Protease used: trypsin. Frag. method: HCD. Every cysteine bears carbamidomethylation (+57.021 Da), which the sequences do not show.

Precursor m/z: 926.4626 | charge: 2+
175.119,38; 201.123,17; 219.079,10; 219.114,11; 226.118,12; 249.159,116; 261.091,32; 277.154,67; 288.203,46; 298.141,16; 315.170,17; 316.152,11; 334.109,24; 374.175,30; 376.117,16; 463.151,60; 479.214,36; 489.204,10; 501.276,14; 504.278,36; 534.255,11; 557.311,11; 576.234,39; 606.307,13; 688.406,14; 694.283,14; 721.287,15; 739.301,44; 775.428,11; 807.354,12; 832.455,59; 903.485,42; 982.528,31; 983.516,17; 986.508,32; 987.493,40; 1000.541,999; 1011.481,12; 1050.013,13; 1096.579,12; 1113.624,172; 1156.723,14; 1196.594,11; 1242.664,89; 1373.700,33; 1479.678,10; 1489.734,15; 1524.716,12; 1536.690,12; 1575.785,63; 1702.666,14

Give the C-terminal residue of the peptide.
Arginine, written R.

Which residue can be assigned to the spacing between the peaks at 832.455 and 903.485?
Delta = 71.030; match: alanine (A) (residue mass 71.037).

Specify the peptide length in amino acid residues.
The peptide has 17 residues.

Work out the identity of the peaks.
175.119  y1+ +R
288.203  y2+ +L
504.278  y4+ +SE
688.406  y6+ +AI
775.428  y7+ +S
832.455  y8+ +G
903.485  y9+ +A
1000.541  y10+ +P
1113.624  y11+ +L
557.311  y11++
1242.664  y12+ +E
1373.700  y13+ +M
1575.785  y15+ +SD
277.154  b2+ +YL
479.214  b4+ +SD
739.301  b6+ +ME
982.528  y10-H2O+
983.516  y10-NH3+
1096.579  y11-NH3+
721.287  b6-H2O+
249.159  a2+
201.123  internal LS
226.118  internal PAG
261.091  internal ME
298.141  internal LSD-H2O
316.152  internal LSD
334.109  internal SDM
374.175  internal MEL
376.117  internal DME
463.151  internal SDME
489.204  internal DMEL

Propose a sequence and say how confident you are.
YLSDMELPAGSAISELR
Confidence in the match: 0.99

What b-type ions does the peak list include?
b2, b4 and b6.

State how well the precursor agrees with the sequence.
The m/z calculates to 926.4615, so the error is +1.2 ppm.

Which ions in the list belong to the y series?
y1, y2, y4, y6, y7, y8, y9, y10, y11, y12, y13 and y15.